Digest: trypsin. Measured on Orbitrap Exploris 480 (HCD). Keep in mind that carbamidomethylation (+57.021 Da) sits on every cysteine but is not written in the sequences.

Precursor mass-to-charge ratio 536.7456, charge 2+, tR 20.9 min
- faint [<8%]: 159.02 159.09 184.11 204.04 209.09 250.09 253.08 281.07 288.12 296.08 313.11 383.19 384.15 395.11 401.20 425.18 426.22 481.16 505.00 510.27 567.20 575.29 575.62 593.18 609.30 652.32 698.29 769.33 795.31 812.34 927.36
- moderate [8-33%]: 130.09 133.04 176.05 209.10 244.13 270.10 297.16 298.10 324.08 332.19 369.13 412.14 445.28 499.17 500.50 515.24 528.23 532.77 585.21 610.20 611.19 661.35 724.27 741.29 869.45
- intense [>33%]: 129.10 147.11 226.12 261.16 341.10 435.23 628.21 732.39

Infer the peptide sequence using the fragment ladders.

The uncharged mass of the precursor at m/z 536.7456 (2+) is 1071.477 Da.

The y series goes from the C-terminus, and its starting value is water plus a proton (19.018):
y1 147.11: +128.09 = K
y2 261.16: +114.05 = N
y3 332.19: +71.03 = A
y4 445.28: +113.09 = L/I
y6 661.35: +216.07 = a gap that fits D + T, or E + S (order open)
y7 732.39: +71.04 = A
y8 869.45: +137.06 = H
Remaining mass between the last y ion and MH+: 203.03 = C(+57.02) with the terminal +43.01

The b ladder begins at 1.007 (a proton) and is read from the N-terminus:
b1 204.04: +203.03 = C(+57.02) with the terminal +43.01
b2 341.10: +137.06 = H
b3 412.14: +71.04 = A
b4 499.17: +87.03 = S
b5 628.21: +129.04 = E
b6 741.29: +113.08 = L/I
b7 812.34: +71.05 = A
Gap between the last b ion and the whole peptide (MH+, less water): 242.13 = a gap that fits E + L/I, or K + N (order open)

The peptide assignment is [+43.0058]-CHASEIANK, for which the calculated mass is 1071.477 Da. Caveat: nothing in these steps tells L from I.

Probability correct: 90%
Marked peaks:
147.11,y1
261.16,y2
332.19,y3
445.28,y4
661.35,y6
732.39,y7
869.45,y8
435.23,y8^2
204.04,b1
341.10,b2
412.14,b3
499.17,b4
628.21,b5
741.29,b6
812.34,b7
129.10,y1-H2O
130.09,y1-NH3
244.13,y2-NH3
426.22,y8-H2O^2
481.16,b4-H2O
610.20,b5-H2O
176.05,a1
313.11,a2
384.15,a3
528.23,prec-NH3^2
209.10,internal HA
288.12,internal ASE
401.20,internal ASEI
425.18,internal HASE
133.04,Imm-C(cam)